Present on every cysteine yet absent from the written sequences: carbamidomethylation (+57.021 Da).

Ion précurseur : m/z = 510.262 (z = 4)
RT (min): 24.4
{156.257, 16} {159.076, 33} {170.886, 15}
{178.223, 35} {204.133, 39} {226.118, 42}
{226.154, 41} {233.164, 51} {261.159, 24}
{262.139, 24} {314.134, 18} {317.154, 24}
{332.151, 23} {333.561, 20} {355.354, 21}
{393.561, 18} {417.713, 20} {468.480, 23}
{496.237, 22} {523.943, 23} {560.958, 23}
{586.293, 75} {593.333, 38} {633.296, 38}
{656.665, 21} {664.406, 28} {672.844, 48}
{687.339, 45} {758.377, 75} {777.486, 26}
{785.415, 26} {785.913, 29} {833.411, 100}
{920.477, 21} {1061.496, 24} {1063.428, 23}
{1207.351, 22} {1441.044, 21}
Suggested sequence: ADGPQPKPTDVVTVHYEGK
Est. probability: 90%
Lower-ranked matches: none in contention
Elemental formula: C90H140N24O30
Calculated monoisotopic mass: 2037.0167 Da
Matched intensity: 33%
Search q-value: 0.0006
Order taken from the database: A1-Q5, P6-K7, P8-V12, T13-V14, Y16-E17, G18-K19
Peak assignments: a(2) 159.08; y(2) 204.13; internal PTD 314.13; y(5) 2+ 317.15; y(4) 496.24; y(14) 3+ 523.94; y(5) 633.30; y(12) 2+ 672.84; y(14) 2+ 785.42; y(14) 2+ isotope 785.91; y(7) 833.41

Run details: Enzyme used for proteolysis: trypsin. Spectra from Orbitrap Fusion Lumos, fragmentation method HCD.